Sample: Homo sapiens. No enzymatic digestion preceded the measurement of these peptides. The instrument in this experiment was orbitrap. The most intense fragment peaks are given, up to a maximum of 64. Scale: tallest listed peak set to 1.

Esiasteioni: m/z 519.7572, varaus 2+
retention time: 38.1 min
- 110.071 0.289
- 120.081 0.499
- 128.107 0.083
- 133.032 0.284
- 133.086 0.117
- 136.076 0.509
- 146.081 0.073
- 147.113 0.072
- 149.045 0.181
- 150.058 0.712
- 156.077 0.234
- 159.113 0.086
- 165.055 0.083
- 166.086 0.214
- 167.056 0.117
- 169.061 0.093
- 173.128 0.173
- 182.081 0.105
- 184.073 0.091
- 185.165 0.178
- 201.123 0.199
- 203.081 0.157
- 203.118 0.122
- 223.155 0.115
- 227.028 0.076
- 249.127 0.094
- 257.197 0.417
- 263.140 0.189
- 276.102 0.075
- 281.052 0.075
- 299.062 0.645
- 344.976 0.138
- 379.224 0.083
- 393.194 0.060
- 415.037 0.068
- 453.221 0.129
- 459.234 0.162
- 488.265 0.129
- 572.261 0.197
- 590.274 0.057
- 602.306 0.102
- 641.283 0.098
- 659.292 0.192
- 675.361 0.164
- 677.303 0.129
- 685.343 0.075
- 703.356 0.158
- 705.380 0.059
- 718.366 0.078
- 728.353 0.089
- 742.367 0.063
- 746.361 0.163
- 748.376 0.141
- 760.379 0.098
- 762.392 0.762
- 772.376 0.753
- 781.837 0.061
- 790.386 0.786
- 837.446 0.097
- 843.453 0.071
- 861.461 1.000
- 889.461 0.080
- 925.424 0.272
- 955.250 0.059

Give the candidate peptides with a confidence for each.
LSMRNTSVM
P(correct): 99%

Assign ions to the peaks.
150.058 -> y1, 173.128 -> a2, 201.123 -> b2, 249.127 -> y2, 459.234 -> int. RNTS, 488.265 -> b4, 602.306 -> b5, 675.361 -> a6, 685.343 -> b6-H2O, 703.356 -> b6, 762.392 -> a7, 772.376 -> b7-H2O, 790.386 -> b7, 861.461 -> a8, 889.461 -> b8, 925.424 -> y8

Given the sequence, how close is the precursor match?
The theoretical value, m/z 519.7572, yields a relative error of +0.1 ppm.

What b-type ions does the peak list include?
b2, b4, b5, b6, b7 and b8.